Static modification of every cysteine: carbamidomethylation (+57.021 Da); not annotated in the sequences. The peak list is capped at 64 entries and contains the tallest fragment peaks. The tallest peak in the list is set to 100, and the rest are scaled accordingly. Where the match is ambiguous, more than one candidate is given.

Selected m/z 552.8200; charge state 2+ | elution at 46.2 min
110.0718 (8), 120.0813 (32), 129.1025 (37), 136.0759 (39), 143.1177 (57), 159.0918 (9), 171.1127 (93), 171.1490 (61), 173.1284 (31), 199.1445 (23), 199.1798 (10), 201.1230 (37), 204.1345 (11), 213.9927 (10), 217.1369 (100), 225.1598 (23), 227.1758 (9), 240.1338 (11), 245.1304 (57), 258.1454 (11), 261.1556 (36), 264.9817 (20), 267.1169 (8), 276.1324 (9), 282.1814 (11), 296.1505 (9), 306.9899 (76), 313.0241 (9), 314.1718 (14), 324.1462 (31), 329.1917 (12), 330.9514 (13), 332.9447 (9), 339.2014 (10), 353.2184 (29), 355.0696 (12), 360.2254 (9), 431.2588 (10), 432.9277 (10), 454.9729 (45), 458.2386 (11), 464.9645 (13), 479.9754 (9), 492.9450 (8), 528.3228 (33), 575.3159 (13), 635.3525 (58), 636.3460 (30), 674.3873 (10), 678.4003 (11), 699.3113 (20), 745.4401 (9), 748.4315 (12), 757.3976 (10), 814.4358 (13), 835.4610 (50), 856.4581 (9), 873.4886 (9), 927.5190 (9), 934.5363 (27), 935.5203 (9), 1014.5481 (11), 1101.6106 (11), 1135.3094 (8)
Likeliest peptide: VAVSIGFAVNK (0.90)
Mods: none
Formula: C51H85N13O14
Calculated monoisotopic mass: 1103.6339 Da
Precursor mass error: -7.6 ppm
Taxon: Homo sapiens
Observed mass: 1103.625 Da
Annotation:
110.0718 8 none
120.0813 32 imm F
129.1025 37 y1-H2O
136.0759 39 none
143.1177 57 a2
159.0918 9 none
171.1127 93 b2
171.1490 61 none
173.1284 31 none
199.1445 23 none
199.1798 10 none
201.1230 37 none
204.1345 11 none
213.9927 10 none
217.1369 100 none
225.1598 23 none
227.1758 9 none
240.1338 11 internal-AVS-H2O
245.1304 57 none
258.1454 11 internal-AVS
261.1556 36 y2
264.9817 20 none
267.1169 8 none
276.1324 9 internal-GFA
282.1814 11 none
296.1505 9 none
306.9899 76 none
313.0241 9 none
314.1718 14 none
324.1462 31 none
329.1917 12 none
330.9514 13 none
332.9447 9 none
339.2014 10 b4-H2O
353.2184 29 none
355.0696 12 none
360.2254 9 y3
431.2588 10 y4
432.9277 10 none
454.9729 45 none
458.2386 11 none
464.9645 13 none
479.9754 9 none
492.9450 8 none
528.3228 33 none
575.3159 13 none
635.3525 58 y6
636.3460 30 none
674.3873 10 b7
678.4003 11 none
699.3113 20 none
745.4401 9 none
748.4315 12 y7
757.3976 10 none
814.4358 13 none
835.4610 50 y8
856.4581 9 none
873.4886 9 none
927.5190 9 none
934.5363 27 y9
935.5203 9 none
1014.5481 11 none
1101.6106 11 none
1135.3094 8 none

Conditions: The biological source of the sample is Homo sapiens. How were the ions fragmented? By HCD.